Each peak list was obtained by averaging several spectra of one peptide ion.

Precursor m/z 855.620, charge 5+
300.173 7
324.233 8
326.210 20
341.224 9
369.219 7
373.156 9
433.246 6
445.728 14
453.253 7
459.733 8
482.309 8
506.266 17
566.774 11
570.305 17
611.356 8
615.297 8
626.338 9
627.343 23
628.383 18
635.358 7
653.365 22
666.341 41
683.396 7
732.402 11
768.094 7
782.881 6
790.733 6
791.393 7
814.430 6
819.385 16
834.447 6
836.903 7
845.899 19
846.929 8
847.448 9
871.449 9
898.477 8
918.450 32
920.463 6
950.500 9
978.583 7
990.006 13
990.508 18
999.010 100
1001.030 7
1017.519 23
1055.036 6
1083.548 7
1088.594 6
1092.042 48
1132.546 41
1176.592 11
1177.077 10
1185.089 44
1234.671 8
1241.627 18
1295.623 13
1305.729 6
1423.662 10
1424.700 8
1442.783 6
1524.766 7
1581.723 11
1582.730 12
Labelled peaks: 300.173 is internal-IW | 324.233 is internal-PII | 369.219 is internal-TGPI | 373.156 is internal-WGE | 433.246 is y4 | 459.733 is b8++ | 566.774 is b10++ | 570.305 is y5 | 653.365 is y11++ | 666.341 is y18+++ | 683.396 is y6 | 782.881 is b14-H2O++ | 791.393 is a7 | 814.430 is y14++ | 819.385 is b7 | 871.449 is y15++ | 918.450 is b8 | 950.500 is y17++ | 990.006 is y18-H2O++ | 990.508 is y18-NH3++ | 999.010 is y18++ | 1017.519 is b9 | 1055.036 is y19-NH3++ | 1083.548 is y20-NH3++ | 1092.042 is y20++ | 1132.546 is b10 | 1176.592 is y21-NH3++ | 1177.077 is y21-NH3++ iso1 | 1185.089 is y21++ | 1234.671 is y10 | 1241.627 is y22++ | 1295.623 is b11 | 1305.729 is y11 | 1442.783 is y12 | 1582.730 is b14
Peptide call: YVDRNGNVVDYQ[Deamidated]TGPIIWGEPGTNGQHAFYQLIHQGTK
P(correct): 99%
Runners-up: none found
Calculated mass: 4273.0617 Da | Matched intensity: 68%

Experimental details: Material from Escherichia coli was analysed. Fragmentation mode: HCD.